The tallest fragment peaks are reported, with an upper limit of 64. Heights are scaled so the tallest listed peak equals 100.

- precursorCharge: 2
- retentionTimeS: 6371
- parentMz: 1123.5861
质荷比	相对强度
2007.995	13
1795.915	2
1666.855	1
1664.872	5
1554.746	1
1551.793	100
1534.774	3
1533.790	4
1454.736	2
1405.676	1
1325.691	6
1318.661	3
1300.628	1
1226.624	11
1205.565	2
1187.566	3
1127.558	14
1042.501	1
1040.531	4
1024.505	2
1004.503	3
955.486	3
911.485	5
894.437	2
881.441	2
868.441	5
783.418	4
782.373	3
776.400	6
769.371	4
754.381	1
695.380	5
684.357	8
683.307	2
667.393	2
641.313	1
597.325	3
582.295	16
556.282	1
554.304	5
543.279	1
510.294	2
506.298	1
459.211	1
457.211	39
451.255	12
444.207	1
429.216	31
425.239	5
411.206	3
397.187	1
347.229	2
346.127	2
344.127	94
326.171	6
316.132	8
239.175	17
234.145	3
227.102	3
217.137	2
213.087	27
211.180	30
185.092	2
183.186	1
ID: [+26.0157]-LVPDMIPEVVSEQVSSYLSK
Confidence in the match: 0.85
PTMs: an acetaldehyde adduct on the N-terminus
Monoisotopic mass: 2245.1552 Da
Cleavages seen: 16 of 19
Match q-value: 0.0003
Protein match: Cytosolic non-specific dipeptidase (Cndp2, Q9D1A2)
Precursor neutral mass: 2245.158 Da
Order taken from the database: L1-V2, P3-D4, S19-K20
Fragment ions: y_2 (234.145), y_3 (347.229), y_4 (510.294), y_5 (597.325), y_6 (684.357), y_7 (783.418), y_8 (911.485), y_9 (1040.531), y_10 (1127.558), y_11 (1226.624), y_12 (1325.691), y_13 (1454.736), y_14 (1551.793), y_14++ (776.400), y_15 (1664.872), y_16 (1795.915), y_18 (2007.995), y_18++ (1004.503), b_2 (239.175), b_4 (451.255), b_5 (582.295), b_6 (695.380), y_14-H2O (1533.790), y_14-NH3 (1534.774), a_2 (211.180), a_5 (554.304), int(PD-CO) (185.092), int(PD) (213.087), int(PE) (227.102), int(PEV) (326.171), int(PDM) (344.127), int(PEVV) (425.239), int(VSEQ) (444.207), int(PDMI) (457.211), int(PEVVSE) (641.313), int(PDMIPE) (683.307)

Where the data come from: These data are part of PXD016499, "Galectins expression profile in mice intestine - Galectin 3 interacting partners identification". Species of origin: Mus musculus. The sample: strain: C57BL/6; material: jejunum enterocytes. Proteolytic enzyme: trypsin. Ion dissociation was performed by HCD.